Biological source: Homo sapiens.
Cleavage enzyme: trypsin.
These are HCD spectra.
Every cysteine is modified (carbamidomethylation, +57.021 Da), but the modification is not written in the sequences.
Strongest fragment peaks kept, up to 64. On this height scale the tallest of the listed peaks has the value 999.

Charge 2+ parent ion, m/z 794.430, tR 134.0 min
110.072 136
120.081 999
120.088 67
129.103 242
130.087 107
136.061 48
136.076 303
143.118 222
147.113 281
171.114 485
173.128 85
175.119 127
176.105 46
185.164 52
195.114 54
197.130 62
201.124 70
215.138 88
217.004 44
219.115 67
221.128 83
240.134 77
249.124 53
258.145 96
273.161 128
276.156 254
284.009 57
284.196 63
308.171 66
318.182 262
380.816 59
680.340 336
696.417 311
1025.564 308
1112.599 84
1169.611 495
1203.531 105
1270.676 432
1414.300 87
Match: VAFTGSTEVGHLIQ[+0.9840]K 90%
PTMs: deamidation on Q14 | Theoretical neutral mass: 1586.8304 Da | Explained intensity: 67% | Protein: Aldehyde dehydrogenase X, mitochondrial (ALDH1B1, P30837) | Residues: 258-272 | Organism: Homo sapiens | Residues the ladder does not order: V1-A2, T7-I13
Annotation: y1 147.113 | y2 276.156 | y9 1025.564 | y10 1112.599 | y11 1169.611 | y12 1270.676 | b2 171.114 | b3 318.182 | y1-H2O 129.103 | y1-NH3 130.087 | y2-H2O 258.145 | a2 143.118 | AF internal 219.115 | FT-CO internal 221.128 | FT internal 249.124 | GHL internal 308.171 | immonium H 110.072 | immonium F 120.081